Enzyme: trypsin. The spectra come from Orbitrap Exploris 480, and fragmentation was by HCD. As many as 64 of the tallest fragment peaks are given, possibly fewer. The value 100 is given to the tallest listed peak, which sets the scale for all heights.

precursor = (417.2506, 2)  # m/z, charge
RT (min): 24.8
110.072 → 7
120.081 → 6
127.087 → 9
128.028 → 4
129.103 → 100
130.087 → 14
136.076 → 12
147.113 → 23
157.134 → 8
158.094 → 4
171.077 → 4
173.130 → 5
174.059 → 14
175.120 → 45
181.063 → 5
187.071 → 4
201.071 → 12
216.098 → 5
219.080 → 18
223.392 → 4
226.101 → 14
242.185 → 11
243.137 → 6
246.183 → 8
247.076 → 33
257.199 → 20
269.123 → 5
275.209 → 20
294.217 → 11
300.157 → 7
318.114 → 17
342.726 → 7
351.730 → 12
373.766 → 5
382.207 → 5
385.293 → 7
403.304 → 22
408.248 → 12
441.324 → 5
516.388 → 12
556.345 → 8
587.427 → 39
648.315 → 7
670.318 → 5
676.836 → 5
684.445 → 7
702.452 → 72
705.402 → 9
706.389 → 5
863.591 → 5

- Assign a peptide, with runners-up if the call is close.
  1) MDAIKKK (0.99)

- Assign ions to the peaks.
  129.10 -> y(1)-H2O | 702.45 -> y(6) | 587.43 -> y(5) | 247.08 -> b(2) | 147.11 -> y(1) | 403.30 -> y(3) | 275.21 -> y(2) | 257.20 -> y(2)-H2O | 219.08 -> a(2) | 318.11 -> b(3) | 130.09 -> y(1)-NH3 | 351.73 -> y(6)++ | 408.25 -> p-H2O++ | 516.39 -> y(4) | 242.19 -> internal IK | 294.22 -> y(5)++ | 684.45 -> y(6)-H2O | 385.29 -> y(3)-H2O | 300.16 -> internal DAI | 342.73 -> y(6)-H2O++ | 187.07 -> internal DA

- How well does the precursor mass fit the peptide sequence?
  Theoretical m/z = 417.2493, thus error = +3.1 ppm.

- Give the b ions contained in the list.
  b2 and b3.

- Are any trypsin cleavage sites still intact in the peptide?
  2 altogether: after K5 and K6.